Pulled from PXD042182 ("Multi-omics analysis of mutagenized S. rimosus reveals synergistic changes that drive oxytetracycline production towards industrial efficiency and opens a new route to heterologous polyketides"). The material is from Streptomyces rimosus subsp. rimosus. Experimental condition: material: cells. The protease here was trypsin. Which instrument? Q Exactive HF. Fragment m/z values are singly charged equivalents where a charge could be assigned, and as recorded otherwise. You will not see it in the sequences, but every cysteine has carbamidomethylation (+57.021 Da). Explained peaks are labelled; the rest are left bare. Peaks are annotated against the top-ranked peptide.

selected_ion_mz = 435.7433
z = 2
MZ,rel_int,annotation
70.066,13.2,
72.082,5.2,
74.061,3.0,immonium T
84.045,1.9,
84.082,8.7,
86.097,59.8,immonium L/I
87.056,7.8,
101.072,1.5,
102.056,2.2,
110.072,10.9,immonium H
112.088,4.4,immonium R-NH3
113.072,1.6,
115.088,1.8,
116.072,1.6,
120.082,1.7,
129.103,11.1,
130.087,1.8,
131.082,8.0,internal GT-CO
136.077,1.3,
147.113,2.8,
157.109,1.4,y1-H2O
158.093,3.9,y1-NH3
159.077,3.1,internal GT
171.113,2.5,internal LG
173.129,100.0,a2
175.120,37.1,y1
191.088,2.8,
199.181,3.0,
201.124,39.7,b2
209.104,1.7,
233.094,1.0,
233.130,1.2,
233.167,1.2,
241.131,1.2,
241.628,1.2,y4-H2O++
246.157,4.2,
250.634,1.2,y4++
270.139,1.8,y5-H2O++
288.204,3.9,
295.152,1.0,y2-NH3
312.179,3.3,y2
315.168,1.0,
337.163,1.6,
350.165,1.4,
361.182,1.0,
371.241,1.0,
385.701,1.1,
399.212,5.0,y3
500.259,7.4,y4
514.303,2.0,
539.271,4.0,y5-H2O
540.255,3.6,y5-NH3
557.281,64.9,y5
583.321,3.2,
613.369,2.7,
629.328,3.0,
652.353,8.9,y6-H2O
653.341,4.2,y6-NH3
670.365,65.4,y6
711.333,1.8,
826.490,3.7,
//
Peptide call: SLLGTSHR
Est. probability: 0.99
Modified residues: none
Elemental formula: C36H63N13O12
Precursor error: +0.2 ppm
Explained intensity: 81%
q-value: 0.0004
Protein match: Phosphoserine aminotransferase (serC2, A0ABY3Z034)
Protein positions: 38-45
Protein's organism: Streptomyces rimosus
Observed mass: 869.472 Da
Order not shown by the fragments: S1-L2